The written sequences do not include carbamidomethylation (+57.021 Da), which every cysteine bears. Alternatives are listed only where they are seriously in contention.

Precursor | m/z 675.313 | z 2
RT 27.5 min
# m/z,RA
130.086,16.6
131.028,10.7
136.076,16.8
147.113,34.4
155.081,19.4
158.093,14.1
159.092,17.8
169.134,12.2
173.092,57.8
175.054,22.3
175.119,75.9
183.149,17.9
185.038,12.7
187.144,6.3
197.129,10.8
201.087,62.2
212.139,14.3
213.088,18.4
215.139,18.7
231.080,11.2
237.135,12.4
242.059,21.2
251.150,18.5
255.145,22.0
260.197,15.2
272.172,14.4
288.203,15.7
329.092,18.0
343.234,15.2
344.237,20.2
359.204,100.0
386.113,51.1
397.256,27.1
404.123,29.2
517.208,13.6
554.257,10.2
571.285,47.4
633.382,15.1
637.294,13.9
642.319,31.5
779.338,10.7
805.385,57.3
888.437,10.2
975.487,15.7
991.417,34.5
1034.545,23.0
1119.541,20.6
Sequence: M(ox)T(-h2o)GSGIYAPDSPR
Confidence in the match: 0.85
Modified residues: oxidation on M1 and dehydration on T2; Calculated mass: 1348.6082 Da; Intensity explained: 43%; Bond coverage: 8 of 12; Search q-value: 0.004; Species: Equus caballus; Precursor neutral mass: 1348.611 Da
Annotated peaks:
359.20 → y3
175.12 → y1
805.39 → y7
571.29 → y5
991.42 → b10
642.32 → y6
255.15 → y2-NH3
1119.54 → y11
213.09 → PD internal
136.08 → Imm-Y
975.49 → y9
272.17 → y2
158.09 → y1-NH3
231.08 → b2
779.34 → b8
554.26 → y5-NH3

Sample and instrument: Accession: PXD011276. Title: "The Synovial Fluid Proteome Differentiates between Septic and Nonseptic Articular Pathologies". The origin of the sample is Equus caballus. Sample details: material: synovial fluid; health: osteoarthritis; extract: ProteoMiner low-abundance protein enrichment, on-bead tryptic digest. The sample was digested using trypsin. Instrument for these spectra: Q Exactive.